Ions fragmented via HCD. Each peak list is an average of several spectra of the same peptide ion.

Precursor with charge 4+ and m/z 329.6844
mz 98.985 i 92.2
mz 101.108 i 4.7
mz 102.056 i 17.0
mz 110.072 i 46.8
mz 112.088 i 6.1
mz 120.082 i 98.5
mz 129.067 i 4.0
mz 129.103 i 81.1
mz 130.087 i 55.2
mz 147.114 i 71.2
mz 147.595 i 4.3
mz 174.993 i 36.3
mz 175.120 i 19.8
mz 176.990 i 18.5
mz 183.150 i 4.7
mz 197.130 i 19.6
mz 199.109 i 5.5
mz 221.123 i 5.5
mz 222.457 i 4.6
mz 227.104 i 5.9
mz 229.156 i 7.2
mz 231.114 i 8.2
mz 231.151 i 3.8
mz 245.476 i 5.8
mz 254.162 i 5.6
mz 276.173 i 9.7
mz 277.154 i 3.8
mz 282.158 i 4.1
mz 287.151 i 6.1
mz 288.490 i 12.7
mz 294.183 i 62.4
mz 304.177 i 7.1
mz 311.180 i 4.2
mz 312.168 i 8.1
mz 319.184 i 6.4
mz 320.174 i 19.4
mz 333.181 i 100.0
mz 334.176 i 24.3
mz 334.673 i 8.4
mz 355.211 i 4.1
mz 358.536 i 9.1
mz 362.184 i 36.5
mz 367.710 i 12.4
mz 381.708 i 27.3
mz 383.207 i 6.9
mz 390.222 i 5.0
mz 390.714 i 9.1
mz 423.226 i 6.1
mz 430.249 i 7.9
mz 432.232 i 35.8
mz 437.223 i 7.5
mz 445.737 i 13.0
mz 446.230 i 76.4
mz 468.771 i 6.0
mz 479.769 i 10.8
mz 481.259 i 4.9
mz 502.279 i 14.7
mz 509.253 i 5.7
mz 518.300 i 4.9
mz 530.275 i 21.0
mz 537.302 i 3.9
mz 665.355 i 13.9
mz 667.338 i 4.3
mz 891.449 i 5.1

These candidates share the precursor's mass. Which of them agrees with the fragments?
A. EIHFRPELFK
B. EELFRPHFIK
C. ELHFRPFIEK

Answer A: EIHFRPELFK. Ion types: b and y; matched: 7 for A, 1 for B and 5 for C.

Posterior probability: 99%
Explained peaks: 147.114: y1, 294.183: y2, 147.595: y2 2+, 468.771: y7 2+, 537.302: y8 2+, 358.536: y8 3+, 390.714: b6 2+, 129.103: y1-H2O, 130.087: y1-NH3, 276.173: y2-H2O, 277.154: y2-NH3, 518.300: y4-H2O, 362.184: b3-H2O, 509.253: b4-H2O, 665.355: b5-H2O, 333.181: b5-H2O 2+, 381.708: b6-H2O 2+, 891.449: b7-H2O, 446.230: b7-H2O 2+, 102.056: a1, 199.109: PE-CO internal, 227.104: PE internal, 254.162: RP internal, 304.177: FR internal, 383.207: RPE internal, 530.275: FRPE internal, 101.108: imm(K), 110.072: imm(H), 112.088: imm(R-NH3), 120.082: imm(F)